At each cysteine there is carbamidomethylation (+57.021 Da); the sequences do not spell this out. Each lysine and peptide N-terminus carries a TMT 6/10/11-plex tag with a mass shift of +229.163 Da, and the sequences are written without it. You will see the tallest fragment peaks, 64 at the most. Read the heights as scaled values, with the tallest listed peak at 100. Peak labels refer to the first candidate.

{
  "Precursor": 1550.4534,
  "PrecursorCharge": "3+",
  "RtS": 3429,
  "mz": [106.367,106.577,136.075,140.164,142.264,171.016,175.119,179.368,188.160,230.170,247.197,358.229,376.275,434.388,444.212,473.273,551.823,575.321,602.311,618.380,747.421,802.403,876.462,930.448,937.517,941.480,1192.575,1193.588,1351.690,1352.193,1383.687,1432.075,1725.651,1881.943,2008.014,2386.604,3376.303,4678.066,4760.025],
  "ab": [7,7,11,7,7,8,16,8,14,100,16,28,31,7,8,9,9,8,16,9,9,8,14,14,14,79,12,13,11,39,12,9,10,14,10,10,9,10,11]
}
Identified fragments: nothing assigned
Peptide call: unidentified

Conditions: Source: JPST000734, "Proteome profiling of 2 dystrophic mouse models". The sample was sourced from Mus musculus. Experimental condition: strain: C57BL/6 background; material: tibialis anterior muscle; health: mixed: healthy and Duchenne muscular dystrophy models; time: 80 weeks of age; multiplexed genotypes: wild type, mdx, mdx52 (3 mice each); fraction: IEF fraction 26. Cleavage enzyme: trypsin. Data were collected with HCD fragmentation on Q Exactive.